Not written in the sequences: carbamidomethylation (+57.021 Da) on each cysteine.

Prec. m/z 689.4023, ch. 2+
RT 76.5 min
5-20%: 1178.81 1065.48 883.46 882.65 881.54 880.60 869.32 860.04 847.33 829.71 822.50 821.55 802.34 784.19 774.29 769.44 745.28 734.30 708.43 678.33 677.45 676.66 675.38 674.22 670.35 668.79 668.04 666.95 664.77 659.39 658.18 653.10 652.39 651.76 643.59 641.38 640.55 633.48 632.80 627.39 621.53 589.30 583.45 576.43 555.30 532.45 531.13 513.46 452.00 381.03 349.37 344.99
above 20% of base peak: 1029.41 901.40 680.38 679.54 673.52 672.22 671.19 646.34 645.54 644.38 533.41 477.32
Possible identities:
1. AQLFALTGVQPAR(+6) (0.99)
Formula: C56[13C]6H102N18O17
Theoretical neutral mass: 1376.7872 Da
Matched intensity: 31%
From protein: Ubiquitin carboxyl-terminal hydrolase 14 (Usp14, Q9JMA1)
Species: Mus musculus
Measured neutral mass: 1376.790 Da
Labelled peaks:
349.37 y3
477.32 y4
513.46 b5-H2O
531.13 b5
533.41 y10(2+)
576.43 y5
627.39 b6-NH3
633.48 y6
644.38 b6
680.38 precursor-H2O(2+)
734.30 y7
745.28 b7
802.34 b8
847.33 y8
901.40 b9
1029.41 b10
1065.48 y10
1178.81 y11

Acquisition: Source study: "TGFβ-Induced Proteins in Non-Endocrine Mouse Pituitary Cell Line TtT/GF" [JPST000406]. The sample derives from Mus musculus. The sample: strain: TtT/GF; material: cultured cells; silac mix: vehicle (light) and TGFβ (heavy); fraction: fraction 24. Cleavage enzyme: trypsin. The mass spectrometer used for acquisition was LTQ Orbitrap. Expect fragment mass errors of up to 0.5 m/z.